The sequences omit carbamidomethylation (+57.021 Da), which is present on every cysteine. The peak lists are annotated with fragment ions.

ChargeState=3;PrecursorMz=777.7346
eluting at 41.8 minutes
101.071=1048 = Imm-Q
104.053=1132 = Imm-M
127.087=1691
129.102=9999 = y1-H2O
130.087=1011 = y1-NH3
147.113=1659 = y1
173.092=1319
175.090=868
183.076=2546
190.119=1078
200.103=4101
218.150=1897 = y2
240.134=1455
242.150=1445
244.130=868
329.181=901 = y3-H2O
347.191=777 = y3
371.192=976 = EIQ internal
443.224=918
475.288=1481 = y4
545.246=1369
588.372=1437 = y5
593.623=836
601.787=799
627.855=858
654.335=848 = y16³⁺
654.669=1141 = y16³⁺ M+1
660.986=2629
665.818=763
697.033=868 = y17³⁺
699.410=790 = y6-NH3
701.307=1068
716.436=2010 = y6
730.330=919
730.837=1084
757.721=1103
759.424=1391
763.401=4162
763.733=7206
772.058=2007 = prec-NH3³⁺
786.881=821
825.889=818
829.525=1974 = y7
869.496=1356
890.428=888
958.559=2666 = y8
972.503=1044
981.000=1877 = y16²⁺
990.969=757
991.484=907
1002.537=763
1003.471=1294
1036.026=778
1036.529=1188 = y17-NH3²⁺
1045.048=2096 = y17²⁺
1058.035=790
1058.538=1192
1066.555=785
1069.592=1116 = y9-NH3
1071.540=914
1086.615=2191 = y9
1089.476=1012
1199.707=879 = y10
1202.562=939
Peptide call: (carb)-AQKDEEKMEIQEIQLKEAK
ID confidence: low
Next best: AQKDEEK(carb)MEIQEIQLKEAK [very low]; AQK(carb)DEEKMEIQEIQLKEAK [very low]
Protein match: Tropomyosin alpha-1 chain (TPM1, P09493)

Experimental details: Species of origin: Homo sapiens. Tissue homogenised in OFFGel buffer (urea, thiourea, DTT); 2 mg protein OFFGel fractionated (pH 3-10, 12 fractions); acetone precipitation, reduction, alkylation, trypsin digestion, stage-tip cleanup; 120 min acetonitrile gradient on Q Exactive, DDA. Experimental condition: run type: fraction series; material: ureter tissue; clinical group: healthy; extract: whole tissue protein extract, OFFGel isoelectric focusing prefractionation, tryptic digest; method: Q Exactive, 120 min reversed-phase gradient, DDA; fraction: OFFGel fraction 2. Cleavage enzyme: trypsin. For these spectra the fragmentation method was HCD.